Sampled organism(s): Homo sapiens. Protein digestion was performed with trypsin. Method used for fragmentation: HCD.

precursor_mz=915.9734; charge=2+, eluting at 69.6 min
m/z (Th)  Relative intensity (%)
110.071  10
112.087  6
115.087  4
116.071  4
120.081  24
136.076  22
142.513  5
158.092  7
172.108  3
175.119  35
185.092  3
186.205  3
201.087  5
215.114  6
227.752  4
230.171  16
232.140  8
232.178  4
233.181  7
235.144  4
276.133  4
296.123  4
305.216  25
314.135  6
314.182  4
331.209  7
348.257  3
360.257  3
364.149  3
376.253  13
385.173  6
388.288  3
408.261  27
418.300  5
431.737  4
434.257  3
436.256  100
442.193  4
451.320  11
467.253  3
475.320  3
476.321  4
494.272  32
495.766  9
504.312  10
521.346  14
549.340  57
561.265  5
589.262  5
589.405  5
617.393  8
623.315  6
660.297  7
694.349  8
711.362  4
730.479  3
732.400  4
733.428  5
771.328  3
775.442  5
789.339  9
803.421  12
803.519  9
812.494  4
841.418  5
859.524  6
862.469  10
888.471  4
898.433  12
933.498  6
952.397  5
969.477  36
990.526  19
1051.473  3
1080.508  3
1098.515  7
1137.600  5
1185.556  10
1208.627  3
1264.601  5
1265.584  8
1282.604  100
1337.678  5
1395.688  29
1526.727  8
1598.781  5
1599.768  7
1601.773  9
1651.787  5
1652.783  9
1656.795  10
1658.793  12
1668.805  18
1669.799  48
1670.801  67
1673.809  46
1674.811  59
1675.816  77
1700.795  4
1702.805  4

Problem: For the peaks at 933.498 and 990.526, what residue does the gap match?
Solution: The gap equals 57.028 and corresponds to glycine (G), which has a residue mass of 57.021.

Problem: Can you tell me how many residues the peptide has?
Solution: Residue count: 14.

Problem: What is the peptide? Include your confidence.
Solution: (+304.21)-MLPSEAGFAEYVGR (confidence 99%)

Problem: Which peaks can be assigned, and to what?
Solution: 112.087 immonium R-NH3, 120.081 immonium F, 136.076 immonium Y, 158.092 y1-NH3, 175.119 y1, 185.092 int(PS), 201.087 int(EA), 215.114 y2-NH3, 232.140 y2, 276.133 int(AGF), 296.123 int(PSE-H2O), 305.216 whole tag, 314.135 int(PSE), 314.182 y3-NH3, 331.209 y3, 364.149 int(AEY), 385.173 int(PSEA), 408.261 a1, 436.256 b1, 442.193 int(PSEAG), 494.272 y4, 521.346 a2, 549.340 b2, 589.262 int(PSEAGF), 623.315 y5, 694.349 y6, 733.428 b4, 841.418 y7, 862.469 b5, 898.433 y8, 933.498 b6, 969.477 y9, 990.526 b7, 1080.508 y10-H2O, 1098.515 y10, 1137.600 b8, 1185.556 y11, 1208.627 b9, 1264.601 y12-H2O, 1265.584 y12-NH3, 1282.604 y12, 1337.678 b10, 1395.688 y13

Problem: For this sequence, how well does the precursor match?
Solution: Since the calculated m/z is 915.9726, the error works out to +0.9 ppm.

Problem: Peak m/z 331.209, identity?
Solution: The peak at m/z 331.209 comes from y3, that is, the last 3 residues (VGR), charge 1+.

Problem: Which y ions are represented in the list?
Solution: y1, y2, y3, y4, y5, y6, y7, y8, y9, y10, y11, y12 and y13.